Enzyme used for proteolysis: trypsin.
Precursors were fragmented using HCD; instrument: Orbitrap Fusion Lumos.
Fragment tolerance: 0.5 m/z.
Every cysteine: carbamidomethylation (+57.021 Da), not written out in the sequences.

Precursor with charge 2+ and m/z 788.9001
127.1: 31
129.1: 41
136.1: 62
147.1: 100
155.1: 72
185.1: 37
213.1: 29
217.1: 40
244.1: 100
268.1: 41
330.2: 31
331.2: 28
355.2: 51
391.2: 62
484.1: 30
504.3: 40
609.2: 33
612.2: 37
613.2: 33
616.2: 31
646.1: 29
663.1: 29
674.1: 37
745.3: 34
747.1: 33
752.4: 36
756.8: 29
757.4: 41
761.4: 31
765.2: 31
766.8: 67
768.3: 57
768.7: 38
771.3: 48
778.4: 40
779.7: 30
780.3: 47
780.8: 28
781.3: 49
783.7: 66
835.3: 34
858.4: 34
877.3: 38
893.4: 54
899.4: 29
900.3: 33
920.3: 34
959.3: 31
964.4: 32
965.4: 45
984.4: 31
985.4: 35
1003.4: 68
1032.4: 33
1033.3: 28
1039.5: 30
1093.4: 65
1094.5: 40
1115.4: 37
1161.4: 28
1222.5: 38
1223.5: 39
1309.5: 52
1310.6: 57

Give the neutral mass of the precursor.
From (m/z − 1.00728) × 2 we get 1575.786 Da.

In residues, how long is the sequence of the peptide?
The peptide is 14 residues long.

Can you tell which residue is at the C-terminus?
Lysine, written K.

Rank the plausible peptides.
1. GPLSEEALM[+15.9949]ELFPK	0.99

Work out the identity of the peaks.
| m/z | ion |
|---|---|
| 127.1 | a2+ |
| 129.1 | y1-H2O+ |
| 147.1 | y1+ |
| 155.1 | b2+ |
| 244.1 | y2+ |
| 268.1 | b3+ |
| 355.2 | b4+ |
| 391.2 | y3+ |
| 484.1 | b5+ |
| 504.3 | y4+ |
| 646.1 | y11-H2O++ |
| 779.7 | prec-H2O++ |
| 893.4 | y7+ |
| 964.4 | y8+ |
| 1093.4 | y9+ |
| 1094.5 | y9+ M+1 |
| 1222.5 | y10+ |
| 1309.5 | y11+ |

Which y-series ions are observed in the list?
y1, y2, y3, y4, y7, y8, y9, y10 and y11.